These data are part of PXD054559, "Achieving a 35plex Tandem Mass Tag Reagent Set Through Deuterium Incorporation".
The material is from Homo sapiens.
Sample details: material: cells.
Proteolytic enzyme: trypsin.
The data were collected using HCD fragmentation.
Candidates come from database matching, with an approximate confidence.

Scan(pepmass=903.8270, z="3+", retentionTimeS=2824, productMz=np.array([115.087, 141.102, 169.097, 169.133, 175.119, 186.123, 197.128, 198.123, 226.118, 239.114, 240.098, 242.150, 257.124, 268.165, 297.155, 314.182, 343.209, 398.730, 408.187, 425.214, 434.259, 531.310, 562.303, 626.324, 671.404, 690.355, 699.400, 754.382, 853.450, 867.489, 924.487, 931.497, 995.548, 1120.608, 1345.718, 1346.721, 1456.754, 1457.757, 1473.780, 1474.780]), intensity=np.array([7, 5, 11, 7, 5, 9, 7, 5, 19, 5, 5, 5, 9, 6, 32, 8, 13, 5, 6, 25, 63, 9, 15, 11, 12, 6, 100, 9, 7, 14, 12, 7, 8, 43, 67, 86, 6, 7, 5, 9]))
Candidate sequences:
- [TMTpro]-EPPAPAQQLQPQPVAVQGPEPAR (99%)
Mods: a TMTpro tag on the N-terminus
Chemical formula: C114[13C]7H194N32[15N]2O36
Calculated mass: 2708.4571 Da
Share of listed intensity explained: 88%
Source protein: Putative divalent cation/proton antiporter TMEM165 (TMEM165, Q9HC07)
Position in protein: 45-67
Measured neutral mass: 2708.459 Da
Order not shown by the fragments: P3-A4, P5-A6, Q8-L9, P11-Q12, P13-V14, G18-E20, P21-A22
Annotation: b(4) 699.40, y(13) iso1 1346.72, y(13) 1345.72, b(1) 434.26, y(11) 1120.61, int(PAQ) 297.16, int(PAQQ) 425.21, int(QP) 226.12, b(6) 867.49, y(3) 343.21, y(9) 924.49, a(4) 671.40, y(6) 626.32, int(PA) 169.10, b(2) 531.31, y(7) 754.38, int(QQ) 257.12, b(7) 995.55, y(14)-NH3 iso1 1457.76, int(PV-CO) 169.13, y(8) 853.45, int(PV) 197.13, y(14)-NH3 1456.75, int(PVA) 268.17, y(1) 175.12, y(14) 1473.78, int(QL) 242.15, int(PA-CO) 141.10, int(QP-CO) 198.12